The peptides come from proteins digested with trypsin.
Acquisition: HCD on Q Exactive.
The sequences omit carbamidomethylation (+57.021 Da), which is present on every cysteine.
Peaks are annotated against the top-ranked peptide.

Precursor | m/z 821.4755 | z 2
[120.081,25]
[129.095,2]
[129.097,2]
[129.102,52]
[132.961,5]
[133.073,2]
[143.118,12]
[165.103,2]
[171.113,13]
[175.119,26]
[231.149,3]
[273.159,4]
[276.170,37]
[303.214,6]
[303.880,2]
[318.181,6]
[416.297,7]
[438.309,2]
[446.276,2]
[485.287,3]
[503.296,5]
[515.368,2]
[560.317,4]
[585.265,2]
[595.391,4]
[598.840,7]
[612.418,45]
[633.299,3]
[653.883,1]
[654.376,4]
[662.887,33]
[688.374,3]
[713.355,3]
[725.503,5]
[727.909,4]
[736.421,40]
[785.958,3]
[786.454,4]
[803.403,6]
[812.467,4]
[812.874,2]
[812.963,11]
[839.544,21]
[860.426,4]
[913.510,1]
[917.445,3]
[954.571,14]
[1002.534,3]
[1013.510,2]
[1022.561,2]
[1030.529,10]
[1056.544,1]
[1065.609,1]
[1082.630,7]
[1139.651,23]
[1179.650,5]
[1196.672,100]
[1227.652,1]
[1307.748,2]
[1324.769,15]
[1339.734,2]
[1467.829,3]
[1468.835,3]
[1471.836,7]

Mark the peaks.
175.12 → y1
303.21 → y2
416.30 → y3
515.37 → y4
612.42 → y5
725.50 → y6
839.54 → y7
954.57 → y8
1082.63 → y9
1139.65 → y10
1196.67 → y11
598.84 → y11++
1324.77 → y12
662.89 → y12++
1471.84 → y13
736.42 → y13++
785.96 → y14++
171.11 → b2
318.18 → b3
446.28 → b4
503.30 → b5
560.32 → b6
688.37 → b7
803.40 → b8
917.45 → b9
1030.53 → b10
1339.73 → b13
1467.83 → b14
595.39 → y5-NH3
1065.61 → y9-NH3
1179.65 → y11-NH3
1307.75 → y12-NH3
653.88 → y12-H2O++
654.38 → y12-NH3++
727.91 → y13-NH3++
485.29 → b5-H2O
1013.51 → b10-NH3
143.12 → a2
1002.53 → a10
812.47 → parent-H2O++
812.96 → parent-NH3++
276.17 → int. FK
438.31 → int. PVLK
120.08 → imm F
786.45 → y14++ 13C
1468.84 → b14 13C

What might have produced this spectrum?
AVFKGGQDNIPVLKR [99%]